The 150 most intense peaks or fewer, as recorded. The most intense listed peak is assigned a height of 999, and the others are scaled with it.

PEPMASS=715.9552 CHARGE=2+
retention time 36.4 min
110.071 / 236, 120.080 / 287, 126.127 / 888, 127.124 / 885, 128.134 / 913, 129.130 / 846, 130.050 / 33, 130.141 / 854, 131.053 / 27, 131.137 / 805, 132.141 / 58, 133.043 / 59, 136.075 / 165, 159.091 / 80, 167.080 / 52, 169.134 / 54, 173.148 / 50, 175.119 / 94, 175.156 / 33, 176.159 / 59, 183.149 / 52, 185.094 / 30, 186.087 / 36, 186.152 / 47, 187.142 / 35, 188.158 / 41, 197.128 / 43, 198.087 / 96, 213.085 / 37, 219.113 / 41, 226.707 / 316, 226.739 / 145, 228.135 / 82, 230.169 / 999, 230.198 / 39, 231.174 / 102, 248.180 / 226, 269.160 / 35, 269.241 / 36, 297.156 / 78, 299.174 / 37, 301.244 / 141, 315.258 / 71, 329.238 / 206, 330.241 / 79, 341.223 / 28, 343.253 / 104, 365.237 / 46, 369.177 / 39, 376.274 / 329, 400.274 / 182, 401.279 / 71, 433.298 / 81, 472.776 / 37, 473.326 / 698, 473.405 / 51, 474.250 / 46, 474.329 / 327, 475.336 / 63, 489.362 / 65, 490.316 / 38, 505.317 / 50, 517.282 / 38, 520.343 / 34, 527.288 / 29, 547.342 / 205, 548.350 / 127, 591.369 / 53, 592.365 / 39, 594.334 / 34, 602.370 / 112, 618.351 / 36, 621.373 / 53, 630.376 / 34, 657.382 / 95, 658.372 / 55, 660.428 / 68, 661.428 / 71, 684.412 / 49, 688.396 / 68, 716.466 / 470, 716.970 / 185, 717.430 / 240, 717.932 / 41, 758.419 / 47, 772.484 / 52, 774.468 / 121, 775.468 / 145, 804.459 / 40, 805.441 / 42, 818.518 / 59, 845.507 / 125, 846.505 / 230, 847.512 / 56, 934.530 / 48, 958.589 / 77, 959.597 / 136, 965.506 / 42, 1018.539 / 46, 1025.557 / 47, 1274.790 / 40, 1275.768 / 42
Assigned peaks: [(376.274, "y1"), (473.326, "y2"), (329.238, "b1"), (400.274, "b2"), (547.342, "b3"), (660.428, "b4"), (774.468, "b5"), (845.507, "b6"), (958.589, "b7"), (301.244, "a1"), (299.174, "int INA"), (120.080, "F immonium"), (230.169, "cleaved tag"), (126.127, "reporter"), (127.124, "reporter"), (128.134, "reporter"), (129.130, "reporter"), (130.141, "reporter"), (131.137, "reporter"), (132.141, "reporter isotope"), (231.174, "cleaved tag isotope"), (330.241, "b1 isotope"), (401.279, "b2 isotope"), (474.329, "y2 isotope"), (475.336, "y2 2nd isotope"), (548.350, "b3 isotope")]
First choice: (+229.16)-VAFINAIPK(+229.16) (99%)
Modifications: a TMT 6/10/11-plex tag on the N-terminus and a TMT 6/10/11-plex tag on K9; Chemical formula: C63[13C]8H117N13[15N]2O15; Error: -7.3 ppm; Cleavages seen: 8 of 8; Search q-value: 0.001; Order not fixed by the main ion series: none

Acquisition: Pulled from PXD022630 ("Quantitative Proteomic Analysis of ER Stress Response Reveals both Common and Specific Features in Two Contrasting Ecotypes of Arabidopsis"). Taxonomy: Arabidopsis thaliana. The sample: material: whole seedlings. Protein cleavage by trypsin. Mass spectrometer Q Exactive, fragmentation HCD.